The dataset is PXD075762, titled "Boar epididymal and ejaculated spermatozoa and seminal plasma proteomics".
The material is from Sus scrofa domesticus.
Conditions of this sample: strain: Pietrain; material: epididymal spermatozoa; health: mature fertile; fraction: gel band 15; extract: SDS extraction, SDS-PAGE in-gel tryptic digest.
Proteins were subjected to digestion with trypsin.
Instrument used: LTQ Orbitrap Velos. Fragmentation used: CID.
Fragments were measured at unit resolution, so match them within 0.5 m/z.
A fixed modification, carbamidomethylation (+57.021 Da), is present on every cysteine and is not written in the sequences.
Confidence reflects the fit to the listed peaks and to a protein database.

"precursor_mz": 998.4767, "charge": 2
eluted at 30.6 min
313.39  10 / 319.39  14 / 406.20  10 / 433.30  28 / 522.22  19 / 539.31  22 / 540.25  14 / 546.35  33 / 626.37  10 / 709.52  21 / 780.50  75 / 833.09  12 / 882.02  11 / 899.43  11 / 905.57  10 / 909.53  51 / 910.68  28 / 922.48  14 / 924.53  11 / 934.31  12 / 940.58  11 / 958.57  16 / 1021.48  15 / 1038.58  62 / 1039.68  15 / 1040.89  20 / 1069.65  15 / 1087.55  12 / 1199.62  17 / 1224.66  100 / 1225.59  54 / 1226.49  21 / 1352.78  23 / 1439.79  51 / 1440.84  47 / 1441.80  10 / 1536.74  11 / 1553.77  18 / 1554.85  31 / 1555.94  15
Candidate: EANKNSKWEEAYINSGR
Certainty: 99%
Other contenders: -
Modifications: none
Calculated monoisotopic mass: 1994.9446 Da
Mass error: -2.9 ppm
Intensity explained: 78%
Backbone bonds with an ion: 12 of 16
Order taken from the database: A2-K4, S15-R17
Peak labels: y3 319.39, y4 433.30, b5-H2O 539.31, y5 546.35, b6-H2O 626.37, y6 709.52, y7 780.50, y8 909.53, y8 isotope 910.68, y16++ 934.31, b8-H2O 940.58, b8 958.57, y9-NH3 1021.48, y9 1038.58, y9 isotope 1039.68, b9-H2O 1069.65, b9 1087.55, b10-NH3 1199.62, y10 1224.66, y10 isotope 1225.59, y11 1352.78, y12 1439.79, y12 isotope 1440.84, y13-NH3 1536.74, y13 1553.77